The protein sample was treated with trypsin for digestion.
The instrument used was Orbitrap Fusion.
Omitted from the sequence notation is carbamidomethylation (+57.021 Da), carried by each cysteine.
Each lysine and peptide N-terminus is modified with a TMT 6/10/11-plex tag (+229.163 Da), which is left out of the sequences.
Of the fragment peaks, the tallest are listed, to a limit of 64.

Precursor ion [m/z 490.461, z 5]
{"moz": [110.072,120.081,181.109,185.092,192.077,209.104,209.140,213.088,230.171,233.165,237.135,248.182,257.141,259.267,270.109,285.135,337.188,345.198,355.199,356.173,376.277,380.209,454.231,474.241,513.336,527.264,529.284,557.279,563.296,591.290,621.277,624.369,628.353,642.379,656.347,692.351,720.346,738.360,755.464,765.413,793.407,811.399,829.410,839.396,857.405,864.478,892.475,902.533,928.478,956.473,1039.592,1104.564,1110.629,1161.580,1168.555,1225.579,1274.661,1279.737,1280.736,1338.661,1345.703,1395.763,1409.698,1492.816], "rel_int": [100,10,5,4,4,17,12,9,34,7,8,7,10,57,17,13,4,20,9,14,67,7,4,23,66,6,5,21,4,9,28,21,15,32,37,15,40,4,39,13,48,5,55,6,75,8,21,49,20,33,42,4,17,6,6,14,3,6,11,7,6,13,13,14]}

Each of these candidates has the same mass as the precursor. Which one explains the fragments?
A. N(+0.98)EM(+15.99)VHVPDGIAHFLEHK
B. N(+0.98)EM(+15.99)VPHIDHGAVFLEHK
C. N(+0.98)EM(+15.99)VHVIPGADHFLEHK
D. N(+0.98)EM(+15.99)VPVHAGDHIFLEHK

Best fit: A
Matched b and y ion counts: 21 for A, 9 for B, 14 for C and 12 for D.

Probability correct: 99%
Assigned peaks: imm(H) = 110.072, imm(F) = 120.081, int. AH-CO = 181.109, int. PD-CO = 185.092, int. AH = 209.104, int. VH-CO = 209.140, int. PD = 213.088, whole tag = 230.171, int. VH = 237.135, int. HF-CO = 257.141, int. PDG = 270.109, int. HF = 285.135, b1 = 345.198, int. AHF = 356.173, y1 = 376.277, int. PDGIA = 454.231, b2 = 474.241, y2 = 513.336, b7++ = 527.264, b3-CH4SO = 557.279, int. PDGIAH = 591.290, b3 = 621.277, y3-H2O = 624.369, y3 = 642.379, b4-CH4SO = 656.347, a4 = 692.351, b4 = 720.346, y4 = 755.464, b5-CH4SO = 793.407, a5 = 829.410, b5-H2O = 839.396, b5 = 857.405, b6-CH4SO = 892.475, y5 = 902.533, a6 = 928.478, b6 = 956.473, y6 = 1039.592, y7 = 1110.629, b9-CH4SO = 1161.580, b8 = 1168.555, b9 = 1225.579, b10-CH4SO = 1274.661, y9 = 1280.736, b10 = 1338.661, b11-CH4SO = 1345.703, y10 = 1395.763, b11 = 1409.698, y11 = 1492.816